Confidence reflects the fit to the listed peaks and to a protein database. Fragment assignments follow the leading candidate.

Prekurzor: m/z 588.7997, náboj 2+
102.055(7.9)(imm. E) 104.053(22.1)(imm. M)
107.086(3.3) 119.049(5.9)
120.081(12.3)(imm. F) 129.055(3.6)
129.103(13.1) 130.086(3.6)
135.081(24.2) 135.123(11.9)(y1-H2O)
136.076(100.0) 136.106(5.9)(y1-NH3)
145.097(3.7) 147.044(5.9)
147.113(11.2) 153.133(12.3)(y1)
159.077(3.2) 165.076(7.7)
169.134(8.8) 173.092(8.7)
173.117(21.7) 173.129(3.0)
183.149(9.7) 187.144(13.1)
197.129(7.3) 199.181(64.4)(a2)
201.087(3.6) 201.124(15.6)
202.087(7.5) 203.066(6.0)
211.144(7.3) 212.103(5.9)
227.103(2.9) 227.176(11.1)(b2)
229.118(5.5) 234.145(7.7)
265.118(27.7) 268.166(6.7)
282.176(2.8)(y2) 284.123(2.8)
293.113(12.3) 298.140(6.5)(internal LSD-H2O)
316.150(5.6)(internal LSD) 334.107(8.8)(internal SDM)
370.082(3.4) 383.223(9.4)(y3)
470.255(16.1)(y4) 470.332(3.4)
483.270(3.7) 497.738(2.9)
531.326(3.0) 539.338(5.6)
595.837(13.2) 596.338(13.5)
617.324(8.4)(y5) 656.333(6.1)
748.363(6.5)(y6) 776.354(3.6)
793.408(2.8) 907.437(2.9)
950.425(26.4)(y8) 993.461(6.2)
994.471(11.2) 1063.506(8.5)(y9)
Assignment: ILSDMFSTEK[+6.0201]
Chance of being right: 99%
Modified residues: a heavy SILAC label on K10; Chemical formula: C45[13C]6H83N11O18S; Error: +0.8 ppm; Explained intensity: 35%; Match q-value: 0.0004; Protein match: Carboxylesterase 1C (Ces1c, P23953); Position in protein: 96-105; Taxon: Mus musculus; Measured neutral mass: 1175.585 Da

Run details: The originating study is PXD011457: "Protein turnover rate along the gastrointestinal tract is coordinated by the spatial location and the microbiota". The origin of the sample is Mus musculus. Sample conditions: treatment: germ-free. Digestion was done with trypsin. Ions fragmented via HCD.